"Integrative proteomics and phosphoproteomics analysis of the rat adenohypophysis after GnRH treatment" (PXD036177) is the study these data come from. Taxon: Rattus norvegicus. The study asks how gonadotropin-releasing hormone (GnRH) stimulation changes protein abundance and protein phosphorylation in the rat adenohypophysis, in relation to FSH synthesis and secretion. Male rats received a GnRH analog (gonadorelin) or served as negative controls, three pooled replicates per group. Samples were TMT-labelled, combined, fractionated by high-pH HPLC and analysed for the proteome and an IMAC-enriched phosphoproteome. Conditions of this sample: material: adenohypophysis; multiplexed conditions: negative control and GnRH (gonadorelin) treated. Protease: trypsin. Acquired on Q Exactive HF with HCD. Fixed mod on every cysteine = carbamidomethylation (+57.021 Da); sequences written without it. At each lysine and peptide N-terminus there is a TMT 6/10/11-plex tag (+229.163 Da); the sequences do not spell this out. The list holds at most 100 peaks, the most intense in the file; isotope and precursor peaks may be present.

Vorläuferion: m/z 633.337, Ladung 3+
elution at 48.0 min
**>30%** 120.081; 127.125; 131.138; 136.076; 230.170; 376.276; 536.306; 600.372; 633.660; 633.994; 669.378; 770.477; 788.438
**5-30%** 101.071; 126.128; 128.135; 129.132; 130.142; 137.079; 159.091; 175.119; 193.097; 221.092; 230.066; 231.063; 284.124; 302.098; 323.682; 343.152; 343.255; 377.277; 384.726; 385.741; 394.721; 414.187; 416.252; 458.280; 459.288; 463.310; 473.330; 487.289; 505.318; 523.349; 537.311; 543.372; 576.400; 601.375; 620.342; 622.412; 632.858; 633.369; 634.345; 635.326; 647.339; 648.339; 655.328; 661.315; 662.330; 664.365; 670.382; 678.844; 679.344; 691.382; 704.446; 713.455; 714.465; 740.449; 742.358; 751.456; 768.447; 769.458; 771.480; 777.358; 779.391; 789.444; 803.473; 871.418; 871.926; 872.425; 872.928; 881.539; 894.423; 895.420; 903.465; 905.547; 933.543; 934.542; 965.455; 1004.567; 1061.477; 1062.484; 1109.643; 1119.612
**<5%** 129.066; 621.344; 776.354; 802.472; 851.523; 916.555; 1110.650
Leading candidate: WALLGYADDQCK
Conf.: 99%
Runners-up: none
Mods: only the fixed ones | Chemical formula: C80[13C]8H134N18[15N]2O24S | Calculated monoisotopic mass: 1896.9810 Da | Intensity explained: 55% | Backbone bonds with an ion: 11 of 11 | Stretches of unproven order: none
Marked peaks: imm. Q = 101.071; tag reporter = 126.128; tag reporter = 127.125; tag reporter = 128.135; tag reporter = 129.132; tag reporter = 130.142; tag reporter = 131.138; imm. Y = 136.076; imm. Y 13C = 137.079; imm. W = 159.091; internal-GY-CO = 193.097; internal-GY = 221.092; tag ion = 230.170; internal-DD = 231.063; internal-ADD = 302.098; y1 = 376.276; y1 13C = 377.277; b1 = 416.252; b2 = 487.289; y2 = 536.306; y2 13C = 537.311; b3 = 600.372; b3 13C = 601.375; y3-NH3 = 647.339; y3-NH3 13C = 648.339; y3 = 664.365; b4 = 713.455; b4 13C = 714.465; b5 = 770.477; b5 13C = 771.480; y4 = 779.391; y5 = 894.423; y5 13C = 895.420; a6 = 905.547; b6 = 933.543; b6 13C = 934.542; y6 = 965.455; b7 = 1004.567; b8 = 1119.612
Likely also present: IDPNVLLDPADEK, 3+, precursor 633.03. Ions: b2 = 458.280; y2 = 505.318; y3 = 620.342; b4 = 669.378; y4 = 691.382; b5 = 768.447; y5 = 788.438; y6 = 903.465; b8 = 1109.643